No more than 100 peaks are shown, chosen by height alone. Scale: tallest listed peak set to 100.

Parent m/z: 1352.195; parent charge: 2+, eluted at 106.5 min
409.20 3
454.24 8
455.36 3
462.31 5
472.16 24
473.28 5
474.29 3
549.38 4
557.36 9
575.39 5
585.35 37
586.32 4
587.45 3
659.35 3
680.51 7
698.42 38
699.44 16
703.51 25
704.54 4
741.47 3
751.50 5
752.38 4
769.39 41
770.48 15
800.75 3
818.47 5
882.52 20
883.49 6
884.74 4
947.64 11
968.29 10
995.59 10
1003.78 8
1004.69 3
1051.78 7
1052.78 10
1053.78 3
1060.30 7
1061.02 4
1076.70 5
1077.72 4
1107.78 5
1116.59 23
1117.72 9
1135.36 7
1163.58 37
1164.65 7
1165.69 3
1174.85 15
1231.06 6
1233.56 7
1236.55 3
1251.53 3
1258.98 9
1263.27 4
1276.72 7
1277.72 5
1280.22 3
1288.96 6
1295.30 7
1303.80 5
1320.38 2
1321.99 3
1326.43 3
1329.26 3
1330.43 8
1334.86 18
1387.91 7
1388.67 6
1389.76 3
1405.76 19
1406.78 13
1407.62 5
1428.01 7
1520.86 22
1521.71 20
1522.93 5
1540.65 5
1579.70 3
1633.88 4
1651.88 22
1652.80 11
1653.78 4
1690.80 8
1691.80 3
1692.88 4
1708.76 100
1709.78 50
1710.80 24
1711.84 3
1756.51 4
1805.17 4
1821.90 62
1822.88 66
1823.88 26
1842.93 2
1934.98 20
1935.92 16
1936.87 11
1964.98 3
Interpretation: (+27.99)-SLQDIIAILGMDELSEEDKLTVSR 0.90
Mods: formylation on the N-terminus; Molecular formula: C115H195N29O43S; Calculated mass: 2702.3684 Da; Bond coverage: 17 of 23; Order not fixed by the main ion series: S1-D4, T21-R24
Interpreted peaks: 454.24 = b4-H2O+; 455.36 = b4-H2O+ isotope; 462.31 = y4+; 472.16 = b4+; 473.28 = b4+ isotope; 557.36 = a5+ or y5-H2O+; 575.39 = y5+; 585.35 = b5+; 586.32 = b5+ isotope; 680.51 = b6-H2O+; 698.42 = b6+; 699.44 = b6+ isotope; 703.51 = y6+; 704.54 = y6+ isotope; 741.47 = a7+; 751.50 = b7-H2O+; 769.39 = b7+; 770.48 = b7+ isotope; 818.47 = y7+; 882.52 = b8+; 883.49 = b8+ isotope; 947.64 = y8+; 968.29 = y17++; 995.59 = b9+; 1003.78 = y18++; 1052.78 = b10+; 1053.78 = b10+ isotope; 1076.70 = y9+; 1116.59 = y20++; 1163.58 = y10+; 1164.65 = y10+ isotope; 1276.72 = y11+; 1277.72 = y11+ isotope; 1405.76 = y12+; 1406.78 = y12+ isotope; 1520.86 = y13+; 1521.71 = y13+ isotope; 1633.88 = y14-H2O+; 1651.88 = y14+; 1652.80 = y14+ isotope; 1690.80 = y15-H2O+; 1708.76 = y15+; 1709.78 = y15+ isotope; 1821.90 = y16+; 1822.88 = y16+ isotope; 1934.98 = y17+; 1935.92 = y17+ isotope

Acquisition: The sample comes from Mus musculus. Experimental condition: material: heart; extract: phosphopeptide enrichment (Fe-IMAC); method: LTQ Orbitrap Velos, CID ion trap MS/MS. The protein sample was treated with trypsin for digestion. Spectra were acquired by CID fragmentation. MS2 resolution: low (0.5 m/z tolerance).